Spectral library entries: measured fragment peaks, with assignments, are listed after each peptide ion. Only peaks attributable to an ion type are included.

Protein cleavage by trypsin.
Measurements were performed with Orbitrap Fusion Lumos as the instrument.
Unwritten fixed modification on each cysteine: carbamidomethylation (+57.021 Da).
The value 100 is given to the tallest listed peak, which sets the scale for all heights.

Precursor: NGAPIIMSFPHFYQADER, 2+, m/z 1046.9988
144.077  3 (a(2))
172.071  16 (b(2))
175.119  7 (y(1))
183.149  26 (internal-PI-28)
211.144  29 (internal-PI)
215.114  3 (a(3))
225.098  3 (b(3)-18)
226.082  6 (b(3)-17)
235.119  7 (internal-PH)
243.108  22 (b(3))
282.178  2 (internal-API)
304.161  41 (y(2))
314.151  2 (internal-IMS-18)
323.134  3 (b(4)-17)
324.227  24 (internal-PII)
332.162  2 (internal-IMS)
340.161  8 (b(4))
419.188  3 (y(3))
425.249  2 (a(5))
436.220  4 (b(5)-17)
453.244  6 (b(5))
455.268  3 (internal-PIIM)
490.226  4 (y(4))
538.331  2 (a(6))
542.303  3 (internal-PIIMS)
549.300  2 (b(6)-17)
566.328  2 (b(6))
618.284  4 (y(5))
781.345  13 (y(6))
820.882  2 (y(13)^2+)
925.940  5 (y(15)^2+)
928.412  15 (y(7))
1065.479  12 (y(8))
1145.498  6 (y(9)-17)
1162.523  100 (y(9))
1309.593  23 (y(10))
1396.625  40 (y(11))
1527.664  39 (y(12))
1640.751  17 (y(13))
1850.888  4 (y(15))
Match confidence: 0.99

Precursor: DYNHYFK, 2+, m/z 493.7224
110.071  20 (H immonium)
120.081  12 (F immonium)
129.102  94 (y(1)-18)
130.086  21 (y(1)-17)
136.075  25 (Y immonium)
147.113  26 (y(1))
251.103  100 (a(2))
279.098  7 (b(2))
294.180  14 (y(2))
415.172  24 (internal-YNH)
427.696  5 (y(6)-17^2+)
439.231  8 (y(3)-18)
457.245  21 (y(3))
502.205  16 (a(4))
530.199  16 (b(4))
594.302  17 (y(4))
676.235  6 (b(5)-17)
691.317  7 (y(5)-17)
693.263  15 (b(5))
708.348  19 (y(5))
871.407  15 (y(6))
986.436  18 (precursor)
Match confidence: 0.99

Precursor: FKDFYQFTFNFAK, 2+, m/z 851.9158
120.080  40 (F immonium)
129.102  100 (y(1)-18)
130.086  8 (y(1)-17)
136.075  14 (Y immonium)
147.112  12 (y(1))
218.150  13 (y(2))
249.122  10 (internal-FT)
262.119  9 (internal-FN)
276.169  16 (b(2))
365.213  9 (y(3))
391.198  28 (b(3))
479.262  14 (y(4))
626.325  13 (y(5))
727.377  14 (y(6))
778.397  8 (y(12)^2+)
874.441  20 (y(7))
1427.668  12 (y(11))
Match confidence: 0.99

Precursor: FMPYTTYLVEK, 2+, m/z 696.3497
104.053  3 (M immonium)
120.081  17 (F immonium)
129.102  5 (y(1)-18)
130.086  4 (y(1)-17)
136.075  8 (Y immonium)
147.112  9 (y(1))
233.128  58 (internal-PY-28)
251.121  73 (a(2))
258.144  8 (y(2)-18)
261.123  26 (internal-PY)
265.118  2 (internal-YT)
276.155  13 (y(2))
279.115  8 (b(2))
344.158  6 (internal-PYT-18)
348.152  6 (internal-YTT-18)
362.171  14 (internal-PYT)
366.166  6 (internal-YTT)
375.221  13 (y(3))
378.202  5 (internal-TYL)
463.217  5 (internal-PYTT)
479.248  11 (internal-TTYL)
488.307  14 (y(4))
626.281  12 (internal-PYTTY)
651.370  13 (y(5))
739.365  20 (internal-PYTTYL)
752.417  20 (y(6))
853.465  80 (y(7))
998.525  6 (y(8)-18)
1016.526  50 (y(8))
1095.570  28 (y(9)-18)
1113.579  100 (y(9))
Match confidence: 0.99

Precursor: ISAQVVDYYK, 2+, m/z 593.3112
101.071  10 (Q immonium)
129.102  8 (y(1)-18)
130.086  5 (y(1)-17)
131.081  9 (internal-SA-28)
136.076  12 (Y immonium)
147.113  15 (y(1))
159.077  8 (internal-SA)
173.128  37 (a(2))
183.112  32 (b(2)-18)
200.102  26 (internal-AQ)
200.139  3 (internal-QV-28)
201.123  34 (b(2))
228.134  3 (internal-QV)
254.149  19 (b(3)-18)
279.098  5 (internal-DY)
287.134  19 (internal-SAQ)
292.165  3 (y(2)-18)
299.170  7 (internal-AQV)
310.175  28 (y(2))
314.168  7 (internal-VVD)
344.172  3 (y(5)^2+)
378.164  9 (internal-VDY)
386.202  15 (internal-SAQV)
400.220  5 (b(4))
442.163  3 (internal-DYY)
473.238  37 (y(3))
477.235  4 (internal-VVDY)
588.266  48 (y(4))
687.334  70 (y(5))
786.402  76 (y(6))
896.451  26 (y(7)-18)
897.434  30 (y(7)-17)
914.458  25 (y(7))
985.497  60 (y(8))
1054.512  13 (y(9)-18)
1072.528  100 (y(9))
Match confidence: 0.99

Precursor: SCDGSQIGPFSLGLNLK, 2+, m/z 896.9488
129.101  7 (y(1)-18)
133.043  7 (C(cam) immonium)
147.112  17 (y(1))
248.069  21 (b(2))
260.196  19 (y(2))
374.240  25 (y(3))
544.344  32 (y(5))
617.191  9 (b(6)-18)
657.425  14 (y(6))
744.455  19 (y(7))
988.581  29 (y(9))
1045.601  100 (y(10))
1158.687  16 (y(11))
Match confidence: 0.99